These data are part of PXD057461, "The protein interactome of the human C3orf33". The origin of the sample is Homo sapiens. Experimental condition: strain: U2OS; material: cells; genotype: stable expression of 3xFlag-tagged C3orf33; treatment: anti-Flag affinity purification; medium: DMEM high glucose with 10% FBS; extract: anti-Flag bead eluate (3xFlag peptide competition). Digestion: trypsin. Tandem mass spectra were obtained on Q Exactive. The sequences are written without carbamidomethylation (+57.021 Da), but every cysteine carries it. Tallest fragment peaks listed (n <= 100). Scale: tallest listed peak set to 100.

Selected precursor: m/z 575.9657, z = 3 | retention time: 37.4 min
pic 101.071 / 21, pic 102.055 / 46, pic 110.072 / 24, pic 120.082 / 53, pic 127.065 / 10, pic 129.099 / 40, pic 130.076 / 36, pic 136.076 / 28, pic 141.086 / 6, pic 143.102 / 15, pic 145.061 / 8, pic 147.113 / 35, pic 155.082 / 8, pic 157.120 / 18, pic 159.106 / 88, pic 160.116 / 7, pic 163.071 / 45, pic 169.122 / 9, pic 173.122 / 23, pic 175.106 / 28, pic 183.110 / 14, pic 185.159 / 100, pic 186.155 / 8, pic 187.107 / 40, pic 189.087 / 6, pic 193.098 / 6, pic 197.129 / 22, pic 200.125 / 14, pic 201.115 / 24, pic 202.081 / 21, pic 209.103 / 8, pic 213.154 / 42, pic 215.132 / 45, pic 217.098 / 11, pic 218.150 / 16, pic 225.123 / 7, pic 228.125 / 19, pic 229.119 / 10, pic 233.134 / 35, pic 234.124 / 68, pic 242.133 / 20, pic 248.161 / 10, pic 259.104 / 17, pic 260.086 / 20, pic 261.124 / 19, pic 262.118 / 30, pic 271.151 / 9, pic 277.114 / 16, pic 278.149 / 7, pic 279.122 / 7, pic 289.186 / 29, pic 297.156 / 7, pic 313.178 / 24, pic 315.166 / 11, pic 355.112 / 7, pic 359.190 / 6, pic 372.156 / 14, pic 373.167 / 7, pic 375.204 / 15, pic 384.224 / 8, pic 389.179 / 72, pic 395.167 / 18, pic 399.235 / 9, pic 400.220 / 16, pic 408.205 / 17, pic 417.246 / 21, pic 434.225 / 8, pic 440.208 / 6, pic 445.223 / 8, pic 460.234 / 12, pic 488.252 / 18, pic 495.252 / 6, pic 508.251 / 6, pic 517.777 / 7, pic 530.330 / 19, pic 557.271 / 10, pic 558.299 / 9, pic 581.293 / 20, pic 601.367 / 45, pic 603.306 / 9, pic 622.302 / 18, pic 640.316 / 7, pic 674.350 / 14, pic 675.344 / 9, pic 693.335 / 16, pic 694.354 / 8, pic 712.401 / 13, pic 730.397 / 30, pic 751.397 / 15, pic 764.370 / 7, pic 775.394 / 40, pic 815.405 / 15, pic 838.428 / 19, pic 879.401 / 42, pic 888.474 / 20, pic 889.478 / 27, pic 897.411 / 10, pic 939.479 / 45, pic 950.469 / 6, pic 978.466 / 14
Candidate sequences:
- ELM[+15.9949]LHAADVEALQAAK, probability 99%
Formula: C74H124N20O25S; Calculated monoisotopic mass: 1724.8767 Da; Mass error: -0.8 ppm; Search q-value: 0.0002; Species: Homo sapiens; Precursor neutral mass: 1724.875 Da; Order not fixed by the main ion series: E1-H5, A6-D8, V9-E10
What each peak is: immonium Q (101.071), a1+ (102.055), immonium H (110.072), y1+ (147.113), y2+ (218.150), b2-H2O+ (225.123), y3+ (289.186), b3-H2O+ (372.156), internal ALQA (384.224), internal HAAD (395.167), y4-H2O+ (399.235), y4-NH3+ (400.220), y4+ (417.246), b8-H2O++ (440.208), y5+ (530.330), y6+ (601.367), b5-H2O+ (622.302), b5+ (640.316), b6-H2O+ (693.335), y7-H2O+ (712.401), b7-H2O+ (764.370), b8-H2O+ (879.401), b8+ (897.411), b9-H2O+ (978.466)